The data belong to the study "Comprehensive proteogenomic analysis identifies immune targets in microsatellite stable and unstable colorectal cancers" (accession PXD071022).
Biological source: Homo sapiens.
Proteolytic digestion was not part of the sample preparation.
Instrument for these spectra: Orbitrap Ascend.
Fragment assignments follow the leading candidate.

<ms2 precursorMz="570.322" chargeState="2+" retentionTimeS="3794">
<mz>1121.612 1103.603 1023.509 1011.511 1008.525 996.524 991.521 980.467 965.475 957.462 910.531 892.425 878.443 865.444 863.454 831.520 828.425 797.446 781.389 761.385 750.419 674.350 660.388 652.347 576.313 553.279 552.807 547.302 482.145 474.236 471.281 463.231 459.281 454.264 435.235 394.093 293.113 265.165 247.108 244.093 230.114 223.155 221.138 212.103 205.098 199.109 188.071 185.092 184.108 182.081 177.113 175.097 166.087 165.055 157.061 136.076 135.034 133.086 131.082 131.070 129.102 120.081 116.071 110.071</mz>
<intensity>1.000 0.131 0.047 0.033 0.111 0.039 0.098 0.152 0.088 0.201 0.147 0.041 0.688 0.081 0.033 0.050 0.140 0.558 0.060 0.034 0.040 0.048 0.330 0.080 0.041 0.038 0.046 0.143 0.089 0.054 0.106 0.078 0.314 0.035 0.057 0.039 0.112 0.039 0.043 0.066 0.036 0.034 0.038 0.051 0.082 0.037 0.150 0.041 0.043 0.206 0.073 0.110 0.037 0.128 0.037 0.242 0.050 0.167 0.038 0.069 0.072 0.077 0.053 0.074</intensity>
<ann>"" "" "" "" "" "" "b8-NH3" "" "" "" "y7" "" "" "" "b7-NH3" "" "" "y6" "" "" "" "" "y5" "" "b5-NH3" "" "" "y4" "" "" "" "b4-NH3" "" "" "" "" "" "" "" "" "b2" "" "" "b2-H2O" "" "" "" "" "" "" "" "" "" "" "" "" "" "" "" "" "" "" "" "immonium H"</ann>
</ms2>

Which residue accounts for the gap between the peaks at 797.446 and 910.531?
That is a gap of 113.085, so it matches leucine or isoleucine (L/I) (residue mass 113.084).

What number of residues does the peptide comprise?
The peptide has 9 residues.

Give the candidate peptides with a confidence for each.
1. QTLHLMRQL | confident

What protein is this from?
Serine/threonine-protein kinase RIO3 (RIOK3, O14730), residues 388 to 396.

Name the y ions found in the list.
y4, y5, y6 and y7.